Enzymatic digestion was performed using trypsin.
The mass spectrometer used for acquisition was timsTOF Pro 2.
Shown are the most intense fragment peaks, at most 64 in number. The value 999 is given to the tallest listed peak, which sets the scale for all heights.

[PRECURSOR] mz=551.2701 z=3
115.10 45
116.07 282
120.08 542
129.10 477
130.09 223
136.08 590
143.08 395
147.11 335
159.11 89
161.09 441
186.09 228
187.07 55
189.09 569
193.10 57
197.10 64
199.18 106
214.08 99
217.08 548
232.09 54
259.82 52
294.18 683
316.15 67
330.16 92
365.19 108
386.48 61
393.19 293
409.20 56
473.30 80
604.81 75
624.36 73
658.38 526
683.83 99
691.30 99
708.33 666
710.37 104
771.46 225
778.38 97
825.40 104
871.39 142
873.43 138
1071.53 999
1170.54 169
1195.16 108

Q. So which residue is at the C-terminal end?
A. Lysine, written K.

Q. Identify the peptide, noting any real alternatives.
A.
  STPASHPTYTSLDFK (confident, 99%)

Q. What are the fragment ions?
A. 120.08: immonium F, 129.10: y(1)-H2O, 130.09: y(1)-NH3, 136.08: immonium Y, 147.11: y(1), 161.09: a(2), 189.09: b(2), 294.18: y(2), 316.15: internal-SLD, 393.19: internal-PASH, 409.20: y(3), 683.83: y(12)(2+), 710.37: y(6), 873.43: y(7), 1071.53: y(9)

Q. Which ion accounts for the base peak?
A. The peak at m/z 1071.53 comes from y(9), that is, the last 9 residues (PTYTSLDFK), charge 1+.

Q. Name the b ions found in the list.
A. b2.

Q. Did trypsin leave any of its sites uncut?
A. No missed sites.